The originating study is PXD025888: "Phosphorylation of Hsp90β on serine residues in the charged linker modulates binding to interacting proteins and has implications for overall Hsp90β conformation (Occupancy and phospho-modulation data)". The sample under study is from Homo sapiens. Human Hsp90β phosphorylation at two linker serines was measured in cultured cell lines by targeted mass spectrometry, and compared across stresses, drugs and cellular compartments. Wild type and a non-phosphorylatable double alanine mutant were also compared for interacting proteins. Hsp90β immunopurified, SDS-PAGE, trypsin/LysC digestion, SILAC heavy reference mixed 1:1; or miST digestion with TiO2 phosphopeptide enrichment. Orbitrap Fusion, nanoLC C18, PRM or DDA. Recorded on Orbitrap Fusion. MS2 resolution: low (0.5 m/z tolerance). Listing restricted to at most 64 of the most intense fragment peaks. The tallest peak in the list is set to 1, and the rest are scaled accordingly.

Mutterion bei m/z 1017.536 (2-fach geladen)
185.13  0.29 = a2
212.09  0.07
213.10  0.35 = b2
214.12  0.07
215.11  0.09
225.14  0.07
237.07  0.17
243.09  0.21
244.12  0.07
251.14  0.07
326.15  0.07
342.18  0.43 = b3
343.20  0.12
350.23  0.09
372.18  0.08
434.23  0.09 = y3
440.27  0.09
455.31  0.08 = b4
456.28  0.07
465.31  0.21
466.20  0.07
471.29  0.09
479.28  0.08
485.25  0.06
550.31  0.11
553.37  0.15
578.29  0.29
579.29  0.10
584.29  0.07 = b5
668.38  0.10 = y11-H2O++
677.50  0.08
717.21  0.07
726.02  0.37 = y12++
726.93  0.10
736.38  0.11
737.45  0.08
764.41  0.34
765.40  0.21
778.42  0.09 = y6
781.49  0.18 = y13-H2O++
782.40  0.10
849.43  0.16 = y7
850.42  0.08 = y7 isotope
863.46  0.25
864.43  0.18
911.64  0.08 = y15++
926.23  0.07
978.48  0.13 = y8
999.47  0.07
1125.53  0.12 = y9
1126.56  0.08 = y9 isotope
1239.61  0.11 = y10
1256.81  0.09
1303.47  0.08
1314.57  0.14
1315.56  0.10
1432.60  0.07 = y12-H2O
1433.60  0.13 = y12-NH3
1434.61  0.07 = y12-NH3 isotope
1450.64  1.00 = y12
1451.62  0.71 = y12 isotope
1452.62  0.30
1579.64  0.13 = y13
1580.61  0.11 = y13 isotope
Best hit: VLELEPNNFEATNELR(+10)K(+8)
ID confidence: firm, 99%
Elemental formula: C76[13C]12H142N18[15N]6O30; Cleavages seen: 10 of 16